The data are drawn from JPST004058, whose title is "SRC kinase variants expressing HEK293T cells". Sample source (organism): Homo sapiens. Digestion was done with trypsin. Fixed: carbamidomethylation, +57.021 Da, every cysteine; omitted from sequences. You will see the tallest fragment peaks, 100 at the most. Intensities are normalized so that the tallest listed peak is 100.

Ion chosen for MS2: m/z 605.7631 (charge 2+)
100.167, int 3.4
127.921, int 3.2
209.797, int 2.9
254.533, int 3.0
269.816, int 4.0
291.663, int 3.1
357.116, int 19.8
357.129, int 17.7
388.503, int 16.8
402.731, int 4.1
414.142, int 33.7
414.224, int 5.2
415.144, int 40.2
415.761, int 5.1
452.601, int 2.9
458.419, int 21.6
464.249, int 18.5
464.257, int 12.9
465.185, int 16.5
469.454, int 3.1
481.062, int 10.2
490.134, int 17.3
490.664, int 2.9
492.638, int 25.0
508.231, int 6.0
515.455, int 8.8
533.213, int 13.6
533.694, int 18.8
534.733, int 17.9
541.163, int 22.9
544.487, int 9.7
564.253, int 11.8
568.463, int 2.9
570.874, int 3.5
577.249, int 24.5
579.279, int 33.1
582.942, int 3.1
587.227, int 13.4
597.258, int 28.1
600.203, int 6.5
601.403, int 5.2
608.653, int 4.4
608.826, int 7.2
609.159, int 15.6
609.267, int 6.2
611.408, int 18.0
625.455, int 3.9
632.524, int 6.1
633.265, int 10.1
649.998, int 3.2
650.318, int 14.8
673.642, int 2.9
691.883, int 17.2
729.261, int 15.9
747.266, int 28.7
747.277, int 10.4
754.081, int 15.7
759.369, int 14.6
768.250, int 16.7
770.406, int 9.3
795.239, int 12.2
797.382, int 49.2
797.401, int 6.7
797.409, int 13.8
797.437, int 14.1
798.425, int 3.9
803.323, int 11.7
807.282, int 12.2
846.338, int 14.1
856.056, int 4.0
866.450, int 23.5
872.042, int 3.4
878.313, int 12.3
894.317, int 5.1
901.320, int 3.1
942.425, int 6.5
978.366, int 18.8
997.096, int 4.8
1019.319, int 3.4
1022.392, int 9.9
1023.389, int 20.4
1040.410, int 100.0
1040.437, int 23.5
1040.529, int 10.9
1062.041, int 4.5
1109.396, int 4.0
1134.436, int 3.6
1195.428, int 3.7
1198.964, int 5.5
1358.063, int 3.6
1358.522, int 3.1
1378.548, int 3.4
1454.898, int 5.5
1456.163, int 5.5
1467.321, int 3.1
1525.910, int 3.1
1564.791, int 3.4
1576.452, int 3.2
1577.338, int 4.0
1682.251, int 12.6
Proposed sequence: GIY(+79.97)FADMVSK (99%)
Elemental formula: C52H80N11O18PS
Theoretical neutral mass: 1209.5141 Da
Mass error: -2.0 ppm
Share of listed intensity explained: 30%
Cleavages seen: 7 of 9
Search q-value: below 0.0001
Protein: Poly [ADP-ribose] polymerase 1 (PARP1, P09874)
Position in protein: 894-903
Organism: Homo sapiens
Peak assignments:
m/z 464.257: y(4)
m/z 579.279: y(5)
m/z 650.318: y(6)
m/z 797.382: y(7)
m/z 1040.410: y(8)
m/z 577.249: y(9)++
m/z 414.142: b(3)
m/z 747.277: b(6)
m/z 878.313: b(7)
m/z 1022.392: y(8)-H2O
m/z 1023.389: y(8)-NH3
m/z 729.261: b(6)-H2O
m/z 597.258: p-NH3++